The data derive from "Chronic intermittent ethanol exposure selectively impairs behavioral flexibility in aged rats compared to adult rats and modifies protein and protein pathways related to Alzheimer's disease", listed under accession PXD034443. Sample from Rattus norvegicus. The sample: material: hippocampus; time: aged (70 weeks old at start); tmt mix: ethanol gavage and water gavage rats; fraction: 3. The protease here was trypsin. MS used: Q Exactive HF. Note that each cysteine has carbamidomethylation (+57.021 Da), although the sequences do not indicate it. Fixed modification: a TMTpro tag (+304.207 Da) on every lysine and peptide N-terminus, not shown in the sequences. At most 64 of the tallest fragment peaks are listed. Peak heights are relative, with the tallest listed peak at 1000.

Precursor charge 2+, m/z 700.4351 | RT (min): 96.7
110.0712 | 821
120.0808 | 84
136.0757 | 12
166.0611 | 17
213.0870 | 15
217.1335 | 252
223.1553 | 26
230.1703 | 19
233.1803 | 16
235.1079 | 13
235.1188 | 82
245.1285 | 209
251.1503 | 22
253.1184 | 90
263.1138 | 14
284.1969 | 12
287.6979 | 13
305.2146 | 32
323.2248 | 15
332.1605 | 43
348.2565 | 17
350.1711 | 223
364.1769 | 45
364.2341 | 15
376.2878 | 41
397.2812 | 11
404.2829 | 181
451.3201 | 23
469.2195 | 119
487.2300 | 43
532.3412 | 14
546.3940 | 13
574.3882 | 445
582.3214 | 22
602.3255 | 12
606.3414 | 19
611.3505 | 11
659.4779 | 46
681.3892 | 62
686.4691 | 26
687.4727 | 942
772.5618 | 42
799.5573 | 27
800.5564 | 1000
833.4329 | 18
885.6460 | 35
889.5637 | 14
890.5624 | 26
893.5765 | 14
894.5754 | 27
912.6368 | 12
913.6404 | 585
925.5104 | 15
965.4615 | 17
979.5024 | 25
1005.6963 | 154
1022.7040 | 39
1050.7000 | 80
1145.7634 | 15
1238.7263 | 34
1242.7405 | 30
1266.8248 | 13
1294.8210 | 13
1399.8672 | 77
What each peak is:
- 110.0712: H immonium
- 120.0808: F immonium
- 217.1335: internal PF-CO
- 223.1553: internal LH-CO
- 235.1079: y2-H2O
- 235.1188: internal HP
- 245.1285: internal PF
- 251.1503: internal LH
- 253.1184: y2
- 284.1969: internal VAI
- 305.2146: intact tag
- 332.1605: y3-H2O
- 350.1711: y3
- 364.2341: internal ILH
- 376.2878: a1
- 397.2812: internal VAII
- 404.2829: b1
- 469.2195: y4-H2O
- 487.2300: y4
- 546.3940: a3
- 574.3882: b3
- 659.4779: a4
- 687.4727: b4
- 772.5618: a5
- 800.5564: b5
- 885.6460: a6
- 913.6404: b6
- 1022.7040: a7
- 1050.7000: b7
- 1266.8248: a9
- 1294.8210: b9
- 1399.8672: prec
Best match: VVAIILHPFS
Probability: 0.99
Modified residues: only the fixed ones | Molecular formula: C62[13C]7H111N13[15N]2O15 | Monoisotopic mass: 1398.8560 Da | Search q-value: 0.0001 | Residues whose order the peaks leave open: V2-A3